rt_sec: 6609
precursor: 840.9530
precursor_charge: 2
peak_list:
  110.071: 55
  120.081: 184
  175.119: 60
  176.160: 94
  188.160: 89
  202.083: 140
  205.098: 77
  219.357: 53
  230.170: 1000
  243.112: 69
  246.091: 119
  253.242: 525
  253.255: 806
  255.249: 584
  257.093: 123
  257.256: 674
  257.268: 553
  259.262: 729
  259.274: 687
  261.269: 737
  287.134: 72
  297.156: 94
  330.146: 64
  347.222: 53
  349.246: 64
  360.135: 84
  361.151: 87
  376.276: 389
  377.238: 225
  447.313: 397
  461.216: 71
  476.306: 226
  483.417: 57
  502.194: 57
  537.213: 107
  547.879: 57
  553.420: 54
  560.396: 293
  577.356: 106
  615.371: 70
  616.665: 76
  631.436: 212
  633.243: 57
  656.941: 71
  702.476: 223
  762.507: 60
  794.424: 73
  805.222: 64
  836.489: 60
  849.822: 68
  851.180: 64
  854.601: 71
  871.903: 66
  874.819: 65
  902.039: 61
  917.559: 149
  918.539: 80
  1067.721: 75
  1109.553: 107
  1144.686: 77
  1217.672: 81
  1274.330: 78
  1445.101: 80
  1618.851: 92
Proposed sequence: FGSNMNISQAALAK[TMT6plex] - 99%
Chemical formula: C70[13C]4H122N19[15N]O22S; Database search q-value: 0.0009; Organism: Mytilus galloprovincialis
Marked peaks: {"120.081": "imm F", "205.098": "b_2", "230.170": "cleaved tag", "376.276": "y_1", "447.313": "y_2", "537.213": "b_5", "560.396": "y_3", "631.436": "y_4", "633.243": "b_6-H2O", "702.476": "y_5", "917.559": "y_7", "1144.686": "y_9"}

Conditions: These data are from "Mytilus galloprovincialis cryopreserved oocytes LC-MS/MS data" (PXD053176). The sample was taken from Mytilus galloprovincialis. Conditions of this sample: material: oocytes; multiplexed conditions: seawater control, DMSO 1.5 M, ethylene glycol 1.5 M, each cryoprotectant with flash freezing or monitored slow freezing; fraction: 6. The digestion used trypsin. The instrument was LTQ Orbitrap Elite.